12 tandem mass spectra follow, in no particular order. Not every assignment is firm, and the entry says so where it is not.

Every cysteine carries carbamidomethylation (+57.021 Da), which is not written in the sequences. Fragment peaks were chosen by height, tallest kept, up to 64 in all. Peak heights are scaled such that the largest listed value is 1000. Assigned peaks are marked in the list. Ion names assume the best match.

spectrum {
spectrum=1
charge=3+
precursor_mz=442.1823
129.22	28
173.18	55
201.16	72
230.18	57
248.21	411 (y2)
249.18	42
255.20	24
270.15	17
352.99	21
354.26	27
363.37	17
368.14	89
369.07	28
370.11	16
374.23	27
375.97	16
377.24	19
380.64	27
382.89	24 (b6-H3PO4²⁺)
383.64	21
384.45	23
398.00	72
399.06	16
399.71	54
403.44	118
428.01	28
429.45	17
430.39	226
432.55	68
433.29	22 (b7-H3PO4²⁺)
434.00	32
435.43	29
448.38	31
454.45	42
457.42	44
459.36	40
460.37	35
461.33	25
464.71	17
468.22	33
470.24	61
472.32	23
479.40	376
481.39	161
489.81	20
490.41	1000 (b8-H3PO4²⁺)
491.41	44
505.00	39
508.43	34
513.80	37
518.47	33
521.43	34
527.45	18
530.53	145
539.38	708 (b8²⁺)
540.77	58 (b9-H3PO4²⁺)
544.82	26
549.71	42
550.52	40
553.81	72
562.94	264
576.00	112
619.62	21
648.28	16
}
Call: PRT(ph)PS(ph)YTNTK
Estimated probability: 0.30
Other contenders: PRT(ph)PSY(ph)TNTK - 0.25; PRT(ph)PSYT(ph)NTK - 0.20; PRTPS(ph)YT(ph)NTK - 0.10
The site of the modification is ambiguous.

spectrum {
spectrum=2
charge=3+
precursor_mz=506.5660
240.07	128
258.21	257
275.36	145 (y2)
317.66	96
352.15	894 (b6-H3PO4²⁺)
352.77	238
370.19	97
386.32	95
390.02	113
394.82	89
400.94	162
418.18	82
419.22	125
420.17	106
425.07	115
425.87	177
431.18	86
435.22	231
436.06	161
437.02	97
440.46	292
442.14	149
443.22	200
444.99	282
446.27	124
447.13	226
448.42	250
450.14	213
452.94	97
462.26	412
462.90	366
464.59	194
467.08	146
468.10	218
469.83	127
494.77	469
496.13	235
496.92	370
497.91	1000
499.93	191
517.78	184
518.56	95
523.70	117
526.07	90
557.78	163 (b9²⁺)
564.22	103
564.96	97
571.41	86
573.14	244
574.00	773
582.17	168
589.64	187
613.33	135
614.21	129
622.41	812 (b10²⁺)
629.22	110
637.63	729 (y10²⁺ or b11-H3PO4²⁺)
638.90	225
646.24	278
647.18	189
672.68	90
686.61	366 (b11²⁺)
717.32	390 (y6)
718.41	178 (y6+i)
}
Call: SRPHRS(ph)PSEEQK
Estimated probability: 0.98
Other contenders: none close
PTMs: phosphorylation on S6
Elemental formula: C58H97N22O24P
Cleavages seen: 4 of 11
Taxon: Mus musculus

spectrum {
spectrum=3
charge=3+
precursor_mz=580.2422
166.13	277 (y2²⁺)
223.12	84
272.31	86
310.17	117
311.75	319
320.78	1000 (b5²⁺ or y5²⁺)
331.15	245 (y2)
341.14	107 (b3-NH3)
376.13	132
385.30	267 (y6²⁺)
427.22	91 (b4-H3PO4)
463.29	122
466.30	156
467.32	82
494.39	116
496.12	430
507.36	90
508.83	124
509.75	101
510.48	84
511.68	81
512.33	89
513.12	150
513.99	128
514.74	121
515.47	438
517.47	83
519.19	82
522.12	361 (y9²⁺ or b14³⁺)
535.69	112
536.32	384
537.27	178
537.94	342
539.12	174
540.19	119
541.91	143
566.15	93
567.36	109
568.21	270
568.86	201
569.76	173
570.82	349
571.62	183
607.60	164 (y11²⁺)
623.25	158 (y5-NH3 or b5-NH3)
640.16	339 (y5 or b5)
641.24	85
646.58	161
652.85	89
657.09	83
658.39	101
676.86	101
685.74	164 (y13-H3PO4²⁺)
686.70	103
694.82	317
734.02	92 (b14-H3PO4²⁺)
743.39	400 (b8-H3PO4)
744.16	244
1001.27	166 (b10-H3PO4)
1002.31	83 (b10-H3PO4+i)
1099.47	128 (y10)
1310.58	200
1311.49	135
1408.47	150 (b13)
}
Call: NRSS(ph)DGGSEEPPDRR
Estimated probability: 0.80
Other contenders: NRS(ph)SDGGSEEPPDRR - 0.15
The site of the modification is ambiguous.
Taxon: Mus musculus

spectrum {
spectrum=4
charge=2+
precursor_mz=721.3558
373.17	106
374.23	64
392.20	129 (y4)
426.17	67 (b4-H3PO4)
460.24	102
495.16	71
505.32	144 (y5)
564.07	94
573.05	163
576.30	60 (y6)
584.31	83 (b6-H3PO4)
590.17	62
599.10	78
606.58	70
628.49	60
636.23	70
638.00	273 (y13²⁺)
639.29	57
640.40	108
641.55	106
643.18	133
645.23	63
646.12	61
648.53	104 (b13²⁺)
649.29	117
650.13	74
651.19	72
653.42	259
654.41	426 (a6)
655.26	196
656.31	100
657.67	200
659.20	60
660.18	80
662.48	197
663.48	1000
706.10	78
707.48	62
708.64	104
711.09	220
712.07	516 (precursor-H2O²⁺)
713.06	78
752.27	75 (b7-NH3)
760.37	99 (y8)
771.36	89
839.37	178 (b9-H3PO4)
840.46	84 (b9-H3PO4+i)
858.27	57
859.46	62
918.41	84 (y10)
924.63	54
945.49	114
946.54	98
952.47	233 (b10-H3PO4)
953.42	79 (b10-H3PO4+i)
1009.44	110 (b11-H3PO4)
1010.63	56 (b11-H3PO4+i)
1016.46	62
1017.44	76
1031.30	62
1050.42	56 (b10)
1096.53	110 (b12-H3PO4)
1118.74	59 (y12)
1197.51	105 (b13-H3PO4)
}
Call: S(ph)RSLSASPALGSTK
Estimated probability: 0.85
Other contenders: SRS(ph)LSASPALGSTK - 0.10
The site of the modification is ambiguous.
PTMs: phosphorylation on S1
Elemental formula: C56H101N18O24P
Cleavages seen: 8 of 13
Taxon: Mus musculus

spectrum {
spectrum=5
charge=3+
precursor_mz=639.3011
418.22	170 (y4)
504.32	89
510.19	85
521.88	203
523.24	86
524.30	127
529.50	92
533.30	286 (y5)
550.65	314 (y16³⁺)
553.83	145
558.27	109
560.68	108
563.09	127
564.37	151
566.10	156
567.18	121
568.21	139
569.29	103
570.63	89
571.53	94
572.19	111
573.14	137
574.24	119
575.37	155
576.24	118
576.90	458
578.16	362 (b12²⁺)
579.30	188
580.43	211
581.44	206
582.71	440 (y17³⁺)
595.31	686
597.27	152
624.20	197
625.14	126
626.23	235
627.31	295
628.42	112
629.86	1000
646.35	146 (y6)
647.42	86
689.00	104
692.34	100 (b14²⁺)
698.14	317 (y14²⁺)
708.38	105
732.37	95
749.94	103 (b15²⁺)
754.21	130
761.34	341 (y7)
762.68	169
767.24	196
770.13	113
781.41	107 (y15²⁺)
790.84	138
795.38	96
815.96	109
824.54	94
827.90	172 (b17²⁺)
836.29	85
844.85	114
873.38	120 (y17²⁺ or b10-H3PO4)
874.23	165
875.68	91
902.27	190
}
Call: LGPSS(ph)PAHSGALDLDGVSR
Estimated probability: 0.85
Other contenders: LGPSSPAHS(ph)GALDLDGVSR - 0.10
The site of the modification is ambiguous.
PTMs: phosphorylation on S5
Elemental formula: C77H127N24O31P
Cleavages seen: 9 of 18
Taxon: Mus musculus

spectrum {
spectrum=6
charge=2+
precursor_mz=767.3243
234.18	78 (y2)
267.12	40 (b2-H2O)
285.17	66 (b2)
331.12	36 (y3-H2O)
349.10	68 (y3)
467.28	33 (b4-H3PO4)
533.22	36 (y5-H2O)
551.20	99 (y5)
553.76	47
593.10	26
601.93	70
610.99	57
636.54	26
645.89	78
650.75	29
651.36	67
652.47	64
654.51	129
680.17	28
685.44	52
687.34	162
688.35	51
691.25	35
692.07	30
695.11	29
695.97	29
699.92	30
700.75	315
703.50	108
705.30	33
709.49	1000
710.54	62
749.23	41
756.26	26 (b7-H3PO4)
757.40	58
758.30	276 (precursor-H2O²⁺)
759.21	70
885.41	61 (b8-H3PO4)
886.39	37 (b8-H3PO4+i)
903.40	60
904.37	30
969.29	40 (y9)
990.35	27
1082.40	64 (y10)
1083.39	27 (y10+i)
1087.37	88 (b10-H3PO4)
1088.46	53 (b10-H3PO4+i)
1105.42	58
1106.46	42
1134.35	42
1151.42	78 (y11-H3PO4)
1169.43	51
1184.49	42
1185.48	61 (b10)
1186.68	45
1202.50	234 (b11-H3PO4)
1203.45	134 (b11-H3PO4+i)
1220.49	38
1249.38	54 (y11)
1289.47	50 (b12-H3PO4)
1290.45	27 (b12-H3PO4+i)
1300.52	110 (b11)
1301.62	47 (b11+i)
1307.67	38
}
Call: RKS(ph)LSDSESDDSK
Estimated probability: 0.40
Other contenders: RKSLSDS(ph)ESDDSK - 0.30; RKSLSDSES(ph)DDSK - 0.25
The site of the modification is ambiguous.
Taxon: Mus musculus

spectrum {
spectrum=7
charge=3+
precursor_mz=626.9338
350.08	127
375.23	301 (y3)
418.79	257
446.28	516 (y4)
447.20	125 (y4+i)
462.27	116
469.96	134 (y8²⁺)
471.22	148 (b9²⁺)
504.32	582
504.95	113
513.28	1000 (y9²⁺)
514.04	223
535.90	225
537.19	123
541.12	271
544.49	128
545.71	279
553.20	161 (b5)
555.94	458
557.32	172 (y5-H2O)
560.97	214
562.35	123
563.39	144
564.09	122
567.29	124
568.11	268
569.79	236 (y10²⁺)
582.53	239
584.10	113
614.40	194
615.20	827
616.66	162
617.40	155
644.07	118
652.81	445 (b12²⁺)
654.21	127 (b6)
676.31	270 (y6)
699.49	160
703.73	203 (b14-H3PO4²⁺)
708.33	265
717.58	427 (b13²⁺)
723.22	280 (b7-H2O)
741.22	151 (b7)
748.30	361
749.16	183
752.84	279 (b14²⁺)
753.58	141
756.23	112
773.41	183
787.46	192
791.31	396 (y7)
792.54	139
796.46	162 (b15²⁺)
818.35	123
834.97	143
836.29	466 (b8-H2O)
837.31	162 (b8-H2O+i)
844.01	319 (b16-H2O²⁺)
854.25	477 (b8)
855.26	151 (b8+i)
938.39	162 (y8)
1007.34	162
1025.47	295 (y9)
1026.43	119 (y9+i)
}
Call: RGS(ph)GDTSISM(ox)DTEASIR
Estimated probability: 0.95
Other contenders: none close
PTMs: phosphorylation on S3 and oxidation on M10
Elemental formula: C69H120N23O34PS
Cleavages seen: 11 of 16
Taxon: Mus musculus

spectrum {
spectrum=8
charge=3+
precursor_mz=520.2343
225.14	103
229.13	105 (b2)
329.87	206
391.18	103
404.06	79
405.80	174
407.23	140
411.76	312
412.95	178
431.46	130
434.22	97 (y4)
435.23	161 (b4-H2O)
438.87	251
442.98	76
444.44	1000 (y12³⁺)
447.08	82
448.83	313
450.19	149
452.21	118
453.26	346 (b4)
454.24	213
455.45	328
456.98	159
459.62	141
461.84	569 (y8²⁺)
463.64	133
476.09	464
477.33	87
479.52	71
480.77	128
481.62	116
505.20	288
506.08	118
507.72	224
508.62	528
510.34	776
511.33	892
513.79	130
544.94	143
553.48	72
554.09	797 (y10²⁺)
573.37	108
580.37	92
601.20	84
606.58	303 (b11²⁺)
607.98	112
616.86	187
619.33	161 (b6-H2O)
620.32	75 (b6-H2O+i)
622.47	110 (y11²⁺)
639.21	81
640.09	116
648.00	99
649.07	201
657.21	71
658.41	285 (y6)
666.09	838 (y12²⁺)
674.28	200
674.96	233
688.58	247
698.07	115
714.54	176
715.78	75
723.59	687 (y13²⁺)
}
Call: IDSHPSPS(ph)HSSTVK
Estimated probability: 0.55
Other contenders: IDSHPSPSHS(ph)STVK - 0.25; IDSHPS(ph)PSHSSTVK - 0.05; IDSHPSPSHSS(ph)TVK - 0.05
The site of the modification is ambiguous.
Taxon: Mus musculus

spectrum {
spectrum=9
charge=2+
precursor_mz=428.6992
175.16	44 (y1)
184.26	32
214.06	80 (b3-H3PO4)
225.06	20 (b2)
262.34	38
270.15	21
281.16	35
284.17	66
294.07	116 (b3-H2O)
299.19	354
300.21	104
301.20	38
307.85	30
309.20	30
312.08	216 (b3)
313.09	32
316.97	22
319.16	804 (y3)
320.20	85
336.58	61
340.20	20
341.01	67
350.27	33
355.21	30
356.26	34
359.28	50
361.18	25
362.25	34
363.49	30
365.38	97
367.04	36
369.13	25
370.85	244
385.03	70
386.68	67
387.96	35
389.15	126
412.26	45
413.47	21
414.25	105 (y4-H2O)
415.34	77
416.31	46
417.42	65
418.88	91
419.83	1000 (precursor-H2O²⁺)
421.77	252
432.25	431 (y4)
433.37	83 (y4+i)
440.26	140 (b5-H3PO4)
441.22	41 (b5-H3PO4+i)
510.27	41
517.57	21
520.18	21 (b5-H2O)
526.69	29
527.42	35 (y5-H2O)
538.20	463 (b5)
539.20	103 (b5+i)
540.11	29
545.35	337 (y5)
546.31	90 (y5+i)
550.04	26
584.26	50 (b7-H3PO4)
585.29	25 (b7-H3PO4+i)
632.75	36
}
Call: S(ph)GSIIGSR
Estimated probability: 0.50
Other contenders: SGS(ph)IIGSR - 0.50
The site of the modification is ambiguous.
Taxon: Mus musculus

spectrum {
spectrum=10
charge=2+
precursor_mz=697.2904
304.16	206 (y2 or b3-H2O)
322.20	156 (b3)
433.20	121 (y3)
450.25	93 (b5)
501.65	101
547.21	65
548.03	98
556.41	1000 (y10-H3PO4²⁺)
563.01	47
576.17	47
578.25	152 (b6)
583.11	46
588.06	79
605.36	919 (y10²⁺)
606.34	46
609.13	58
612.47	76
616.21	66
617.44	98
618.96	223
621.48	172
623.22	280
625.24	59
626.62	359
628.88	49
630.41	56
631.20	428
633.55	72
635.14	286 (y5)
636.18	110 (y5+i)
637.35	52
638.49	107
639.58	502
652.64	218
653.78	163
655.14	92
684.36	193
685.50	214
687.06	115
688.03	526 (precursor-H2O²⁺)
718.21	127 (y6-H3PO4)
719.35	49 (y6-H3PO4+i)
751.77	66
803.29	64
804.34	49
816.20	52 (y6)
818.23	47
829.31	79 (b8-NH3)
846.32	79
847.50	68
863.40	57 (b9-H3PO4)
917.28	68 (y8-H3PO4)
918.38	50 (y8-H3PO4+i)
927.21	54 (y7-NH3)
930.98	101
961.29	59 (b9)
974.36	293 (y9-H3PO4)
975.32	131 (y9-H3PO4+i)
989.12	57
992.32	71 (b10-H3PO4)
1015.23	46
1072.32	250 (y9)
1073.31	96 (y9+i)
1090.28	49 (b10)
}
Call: ALHGAQT(ph)SDEER
Estimated probability: 0.80
Other contenders: ALHGAQTS(ph)DEER - 0.15
The site of the modification is ambiguous.
Taxon: Mus musculus

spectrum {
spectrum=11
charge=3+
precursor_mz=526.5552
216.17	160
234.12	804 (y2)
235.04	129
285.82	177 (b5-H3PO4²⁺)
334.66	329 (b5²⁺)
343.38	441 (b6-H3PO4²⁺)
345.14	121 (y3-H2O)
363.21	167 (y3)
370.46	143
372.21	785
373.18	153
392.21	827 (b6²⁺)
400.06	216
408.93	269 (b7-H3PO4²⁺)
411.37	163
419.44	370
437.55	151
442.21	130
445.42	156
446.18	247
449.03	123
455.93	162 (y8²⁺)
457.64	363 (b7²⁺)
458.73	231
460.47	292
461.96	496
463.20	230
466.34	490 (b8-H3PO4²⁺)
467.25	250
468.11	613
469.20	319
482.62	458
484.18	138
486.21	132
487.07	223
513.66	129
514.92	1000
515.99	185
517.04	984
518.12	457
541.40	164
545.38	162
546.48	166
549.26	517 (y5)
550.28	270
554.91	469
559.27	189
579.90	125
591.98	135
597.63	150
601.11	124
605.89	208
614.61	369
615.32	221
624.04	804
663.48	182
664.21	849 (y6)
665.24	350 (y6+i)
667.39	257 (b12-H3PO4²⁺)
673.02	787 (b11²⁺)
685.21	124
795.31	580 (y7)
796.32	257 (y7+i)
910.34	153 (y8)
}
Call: RS(ph)KSEDMDSVESK
Estimated probability: 0.60
Other contenders: RSKS(ph)EDMDSVESK - 0.40
The site of the modification is ambiguous.
Taxon: Mus musculus

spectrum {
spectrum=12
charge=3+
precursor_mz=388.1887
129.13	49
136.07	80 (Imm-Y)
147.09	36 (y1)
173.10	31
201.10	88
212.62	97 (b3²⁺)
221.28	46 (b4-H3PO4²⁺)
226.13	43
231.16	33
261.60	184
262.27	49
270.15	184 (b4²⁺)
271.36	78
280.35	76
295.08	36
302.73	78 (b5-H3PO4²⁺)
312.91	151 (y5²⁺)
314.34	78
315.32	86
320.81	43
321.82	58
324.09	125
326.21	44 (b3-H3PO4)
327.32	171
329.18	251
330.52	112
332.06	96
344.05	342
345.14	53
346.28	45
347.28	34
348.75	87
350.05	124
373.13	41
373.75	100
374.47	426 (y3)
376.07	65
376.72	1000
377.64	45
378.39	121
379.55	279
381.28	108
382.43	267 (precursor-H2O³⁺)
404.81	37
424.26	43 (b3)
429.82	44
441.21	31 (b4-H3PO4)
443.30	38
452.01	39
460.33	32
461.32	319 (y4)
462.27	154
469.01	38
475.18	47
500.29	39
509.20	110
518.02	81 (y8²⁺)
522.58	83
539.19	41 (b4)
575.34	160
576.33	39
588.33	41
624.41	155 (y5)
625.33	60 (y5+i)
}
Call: KKS(ph)DYSLNK
Estimated probability: 0.99
Other contenders: none close
PTMs: phosphorylation on S3
Elemental formula: C47H80N13O19P
Cleavages seen: 6 of 8
Taxon: Mus musculus

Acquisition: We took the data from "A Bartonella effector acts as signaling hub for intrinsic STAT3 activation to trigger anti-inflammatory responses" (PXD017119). Source species: Mus musculus. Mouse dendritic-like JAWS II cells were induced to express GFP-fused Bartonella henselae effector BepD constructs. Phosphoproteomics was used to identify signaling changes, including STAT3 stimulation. Instrument = LTQ Orbitrap Elite. MS2 resolution: low (0.5 m/z tolerance).